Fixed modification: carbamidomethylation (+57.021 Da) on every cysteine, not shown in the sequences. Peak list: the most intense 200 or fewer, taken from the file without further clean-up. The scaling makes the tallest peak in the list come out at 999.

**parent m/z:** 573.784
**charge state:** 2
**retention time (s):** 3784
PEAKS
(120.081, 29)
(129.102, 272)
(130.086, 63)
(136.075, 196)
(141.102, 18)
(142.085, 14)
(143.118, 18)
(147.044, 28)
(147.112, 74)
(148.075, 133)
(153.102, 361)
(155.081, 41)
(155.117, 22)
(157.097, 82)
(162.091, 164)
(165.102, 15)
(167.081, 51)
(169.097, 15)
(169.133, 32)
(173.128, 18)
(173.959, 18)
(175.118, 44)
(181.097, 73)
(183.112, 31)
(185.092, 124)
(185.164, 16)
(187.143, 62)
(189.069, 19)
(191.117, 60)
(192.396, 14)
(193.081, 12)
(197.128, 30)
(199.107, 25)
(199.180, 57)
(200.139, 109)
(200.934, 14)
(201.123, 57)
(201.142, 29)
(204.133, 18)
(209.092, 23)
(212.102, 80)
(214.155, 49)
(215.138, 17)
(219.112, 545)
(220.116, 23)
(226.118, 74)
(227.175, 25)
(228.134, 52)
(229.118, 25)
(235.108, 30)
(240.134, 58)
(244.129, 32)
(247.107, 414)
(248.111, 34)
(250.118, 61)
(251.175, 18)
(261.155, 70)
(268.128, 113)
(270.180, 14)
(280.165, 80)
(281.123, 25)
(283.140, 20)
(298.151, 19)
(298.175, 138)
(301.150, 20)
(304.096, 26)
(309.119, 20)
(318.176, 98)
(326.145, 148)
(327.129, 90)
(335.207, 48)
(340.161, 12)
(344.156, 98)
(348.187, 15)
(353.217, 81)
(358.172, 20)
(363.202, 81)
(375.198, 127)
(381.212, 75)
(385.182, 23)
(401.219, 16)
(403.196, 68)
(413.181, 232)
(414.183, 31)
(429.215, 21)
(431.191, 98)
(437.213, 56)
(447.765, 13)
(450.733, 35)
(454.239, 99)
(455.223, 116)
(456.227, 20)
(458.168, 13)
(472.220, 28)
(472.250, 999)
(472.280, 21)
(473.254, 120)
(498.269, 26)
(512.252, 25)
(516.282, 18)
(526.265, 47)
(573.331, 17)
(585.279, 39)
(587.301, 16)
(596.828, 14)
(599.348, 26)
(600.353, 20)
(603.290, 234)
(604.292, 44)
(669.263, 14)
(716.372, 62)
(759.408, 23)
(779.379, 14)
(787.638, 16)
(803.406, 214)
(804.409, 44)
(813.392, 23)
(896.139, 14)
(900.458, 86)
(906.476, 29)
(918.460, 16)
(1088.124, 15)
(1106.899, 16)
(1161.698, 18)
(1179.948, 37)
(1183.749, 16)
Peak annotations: 147.112 -> y1 +K, 261.155 -> y2 +N, 318.176 -> y3 +G, 375.198 -> y4 +G, 472.250 -> y5 +P, 603.290 -> y6 +M, 716.372 -> y7 +L, 803.406 -> y8 +S, 900.458 -> y9 +P, 450.733 -> y9++, 247.107 -> b2 +[Delta:H(2)C(2)]-YG, 344.156 -> b3 +P, 431.191 -> b4 +S, 129.102 -> y1-H2O, 130.086 -> y1-NH3, 244.129 -> y2-NH3, 301.150 -> y3-NH3, 358.172 -> y4-NH3, 455.223 -> y5-NH3, 326.145 -> b3-H2O, 413.181 -> b4-H2O, 526.265 -> b5-H2O, 162.091 -> a1, 219.112 -> a2, 403.196 -> a4, 155.081 -> internal-GP, 157.097 -> internal-PS-CO, 167.081 -> internal-PS-H2O, 173.128 -> internal-SL-CO, 183.112 -> internal-SL-H2O, 185.092 -> internal-PS, 201.123 -> internal-SL, 212.102 -> internal-PGG, 280.165 -> internal-PSL-H2O, 298.175 -> internal-PSL, 429.215 -> internal-PSLM, 136.075 -> Imm-Y, 220.116 -> a2 13C, 248.111 -> b2 13C, 414.183 -> b4-H2O 13C, 456.227 -> y5-NH3 13C, 473.254 -> y5 13C, 604.292 -> y6 13C, 804.409 -> y8 13C
Top hit: [Delta:H(2)C(2)]-YGPSLMPGGNK, 90%
Theoretical neutral mass: 1145.5539 Da
Intensity explained: 64%
Protein match: 6-phosphogluconate dehydrogenase, decarboxylating (PGD, P52209)
Neutral mass: 1145.553 Da

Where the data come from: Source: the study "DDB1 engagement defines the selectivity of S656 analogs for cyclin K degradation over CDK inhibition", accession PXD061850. The specimen is from Homo sapiens. Recorded for this sample: strain: OCI-AML5; material: cells. Protein digestion was performed with trypsin. The measurements used Q Exactive HF as the mass spectrometer and HCD for fragmentation.